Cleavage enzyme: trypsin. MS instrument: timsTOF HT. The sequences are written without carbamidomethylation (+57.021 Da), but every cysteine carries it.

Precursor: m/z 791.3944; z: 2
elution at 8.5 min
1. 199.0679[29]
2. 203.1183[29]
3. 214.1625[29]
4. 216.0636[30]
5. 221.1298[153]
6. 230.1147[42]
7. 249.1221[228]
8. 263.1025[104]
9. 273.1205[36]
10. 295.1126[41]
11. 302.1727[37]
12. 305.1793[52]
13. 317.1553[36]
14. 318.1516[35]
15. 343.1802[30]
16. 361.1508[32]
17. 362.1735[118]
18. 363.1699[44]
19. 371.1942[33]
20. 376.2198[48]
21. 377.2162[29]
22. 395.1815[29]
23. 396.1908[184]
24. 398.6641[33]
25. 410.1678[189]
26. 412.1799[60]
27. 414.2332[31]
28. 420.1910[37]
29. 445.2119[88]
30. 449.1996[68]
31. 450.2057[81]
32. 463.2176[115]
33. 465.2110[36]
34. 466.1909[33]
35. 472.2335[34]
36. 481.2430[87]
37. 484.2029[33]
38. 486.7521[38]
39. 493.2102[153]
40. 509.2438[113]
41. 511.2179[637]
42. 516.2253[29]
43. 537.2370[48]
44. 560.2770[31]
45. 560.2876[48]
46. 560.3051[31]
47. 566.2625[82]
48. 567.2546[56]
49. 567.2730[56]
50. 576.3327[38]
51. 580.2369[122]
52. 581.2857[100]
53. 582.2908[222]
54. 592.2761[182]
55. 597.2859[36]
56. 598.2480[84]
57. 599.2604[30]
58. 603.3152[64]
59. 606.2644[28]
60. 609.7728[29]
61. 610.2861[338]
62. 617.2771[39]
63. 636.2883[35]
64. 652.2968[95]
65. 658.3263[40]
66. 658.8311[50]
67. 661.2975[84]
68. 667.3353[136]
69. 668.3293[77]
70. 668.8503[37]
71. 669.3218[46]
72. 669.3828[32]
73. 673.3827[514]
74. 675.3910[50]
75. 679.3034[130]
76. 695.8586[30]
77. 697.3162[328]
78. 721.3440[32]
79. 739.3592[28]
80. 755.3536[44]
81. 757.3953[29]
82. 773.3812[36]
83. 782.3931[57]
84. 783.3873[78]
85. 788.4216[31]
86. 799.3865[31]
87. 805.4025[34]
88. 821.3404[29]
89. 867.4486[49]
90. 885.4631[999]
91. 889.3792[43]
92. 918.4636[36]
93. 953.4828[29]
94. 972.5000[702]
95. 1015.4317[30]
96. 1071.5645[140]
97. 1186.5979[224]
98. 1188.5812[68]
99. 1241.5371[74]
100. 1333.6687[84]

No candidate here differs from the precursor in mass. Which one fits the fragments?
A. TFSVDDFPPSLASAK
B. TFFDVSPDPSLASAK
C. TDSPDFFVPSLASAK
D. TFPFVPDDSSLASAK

Select B (TFFDVSPDPSLASAK). Matched ions (b and y): 7 for A, 17 for B, 4 for C and 6 for D.

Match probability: 0.99
Ions assigned: a2 at 221.13 | internal ASA at 230.11 | b2 at 249.12 | internal FD at 263.10 | y3 at 305.18 | y4 at 376.22 | b3 at 396.19 | internal FFD at 410.17 | internal FDVS at 449.20 | y10^2+ at 486.75 | b4-18 at 493.21 | b4 at 511.22 | y6 at 576.33 | a5 at 582.29 | b5-18 at 592.28 | b5 at 610.29 | y13-18^2+ at 658.33 | y13-17^2+ at 658.83 | y13^2+ at 667.34 | a6 at 669.32 | y7 at 673.38 | b6-18 at 679.30 | b6 at 697.32 | p-18^2+ at 782.39 | y8 at 788.42 | y9-18 at 867.45 | y9 at 885.46 | y10 at 972.50 | y11 at 1071.56 | y12 at 1186.60 | y13 at 1333.67